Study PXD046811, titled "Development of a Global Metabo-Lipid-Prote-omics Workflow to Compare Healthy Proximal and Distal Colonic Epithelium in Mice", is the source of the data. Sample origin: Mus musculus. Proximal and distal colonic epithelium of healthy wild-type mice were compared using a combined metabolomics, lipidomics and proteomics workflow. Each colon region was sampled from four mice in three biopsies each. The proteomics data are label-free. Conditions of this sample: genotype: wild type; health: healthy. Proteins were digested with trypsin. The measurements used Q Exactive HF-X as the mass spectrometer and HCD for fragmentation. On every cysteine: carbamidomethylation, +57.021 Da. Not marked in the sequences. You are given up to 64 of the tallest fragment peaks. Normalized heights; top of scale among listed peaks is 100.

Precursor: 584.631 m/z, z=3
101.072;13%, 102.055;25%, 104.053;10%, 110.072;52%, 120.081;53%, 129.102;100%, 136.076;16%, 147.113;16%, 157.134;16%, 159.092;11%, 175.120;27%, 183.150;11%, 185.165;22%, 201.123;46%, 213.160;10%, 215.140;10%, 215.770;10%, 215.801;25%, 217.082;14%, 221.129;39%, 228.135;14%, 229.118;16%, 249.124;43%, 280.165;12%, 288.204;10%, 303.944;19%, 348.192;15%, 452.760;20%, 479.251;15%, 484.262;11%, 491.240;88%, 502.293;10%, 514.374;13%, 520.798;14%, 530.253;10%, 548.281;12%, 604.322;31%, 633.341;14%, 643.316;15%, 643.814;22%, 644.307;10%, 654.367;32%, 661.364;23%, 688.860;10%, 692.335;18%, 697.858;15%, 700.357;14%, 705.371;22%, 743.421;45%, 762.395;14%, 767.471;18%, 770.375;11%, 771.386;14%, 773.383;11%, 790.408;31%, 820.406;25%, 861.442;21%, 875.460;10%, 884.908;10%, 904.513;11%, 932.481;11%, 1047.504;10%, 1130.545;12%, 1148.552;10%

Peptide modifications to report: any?
No, none.

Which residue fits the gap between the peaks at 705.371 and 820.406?
That is a gap of 115.035, so it matches aspartate (D) (residue mass 115.027).

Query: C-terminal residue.
Arginine [R].

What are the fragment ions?
175.120: y1
491.240: y4
604.322: y5
705.371: y6
820.406: y7
548.281: b4
661.364: b5
790.408: b6
861.442: b7
932.481: b8
1047.504: b9
1148.552: b10
773.383: b6-NH3
1130.545: b10-H2O
101.072: immonium Q
102.055: immonium E
104.053: immonium M
136.076: immonium Y

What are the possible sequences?
YRDLIEAADTIGQMR, high, 99%

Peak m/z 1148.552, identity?
That's b10 at m/z 1148.552, in other words the first 10 residues (YRDLIEAADT), charge 1+.

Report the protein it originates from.
Conserved oligomeric Golgi complex subunit 1 (Cog1, Q9Z160), residues 56 to 70; the same sequence is also encoded elsewhere (other genes: 1).

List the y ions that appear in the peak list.
y1, y4, y5, y6 and y7.